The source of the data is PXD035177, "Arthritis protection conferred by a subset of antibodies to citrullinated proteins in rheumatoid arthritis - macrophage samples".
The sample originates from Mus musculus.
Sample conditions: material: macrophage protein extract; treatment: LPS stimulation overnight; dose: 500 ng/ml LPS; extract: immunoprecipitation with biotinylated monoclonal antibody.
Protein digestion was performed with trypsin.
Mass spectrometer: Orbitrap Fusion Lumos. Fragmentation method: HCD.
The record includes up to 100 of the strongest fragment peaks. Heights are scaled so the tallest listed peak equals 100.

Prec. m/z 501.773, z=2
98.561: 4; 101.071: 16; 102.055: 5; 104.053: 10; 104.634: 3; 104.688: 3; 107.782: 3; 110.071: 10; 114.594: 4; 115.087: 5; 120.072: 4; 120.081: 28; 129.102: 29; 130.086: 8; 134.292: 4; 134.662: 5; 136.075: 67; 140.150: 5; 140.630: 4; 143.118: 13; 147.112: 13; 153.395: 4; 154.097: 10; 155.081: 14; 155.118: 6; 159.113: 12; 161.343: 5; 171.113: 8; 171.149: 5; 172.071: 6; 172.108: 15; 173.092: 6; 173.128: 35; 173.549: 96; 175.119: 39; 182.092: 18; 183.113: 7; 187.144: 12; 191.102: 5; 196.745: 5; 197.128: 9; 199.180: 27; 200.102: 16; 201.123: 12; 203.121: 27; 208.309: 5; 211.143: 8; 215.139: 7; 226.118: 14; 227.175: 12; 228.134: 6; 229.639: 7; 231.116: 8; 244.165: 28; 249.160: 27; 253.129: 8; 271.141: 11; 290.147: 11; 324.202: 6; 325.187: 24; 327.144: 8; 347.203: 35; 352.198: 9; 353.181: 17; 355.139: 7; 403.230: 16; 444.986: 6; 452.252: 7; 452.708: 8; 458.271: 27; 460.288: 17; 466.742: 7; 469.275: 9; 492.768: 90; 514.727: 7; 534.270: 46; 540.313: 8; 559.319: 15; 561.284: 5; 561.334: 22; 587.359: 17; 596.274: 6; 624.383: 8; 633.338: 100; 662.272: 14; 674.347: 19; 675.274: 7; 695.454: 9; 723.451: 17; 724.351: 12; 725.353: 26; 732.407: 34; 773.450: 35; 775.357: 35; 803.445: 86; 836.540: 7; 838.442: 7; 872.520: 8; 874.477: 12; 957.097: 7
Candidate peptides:
* QAAVVMLDR, firm, 99%
Formula: C42H75N13O13S
Calculated monoisotopic mass: 1001.5328 Da
Explained intensity: 34%
Bonds covered: 8 of 8
Protein's organism: Mus musculus
Neutral mass: 1001.531 Da
Fragment annotation:
101.071,a1
104.053,immonium M
172.108,a2
175.119,y1
182.092,b2-H2O
200.102,b2
253.129,b3-H2O
271.141,b3
290.147,y2
352.198,b4-H2O
353.181,b4-NH3
403.230,y3
452.252,b5-NH3
469.275,b5
492.768,prec-H2O 2+
534.270,y4
633.338,y5
732.407,y6
803.445,y7
874.477,y8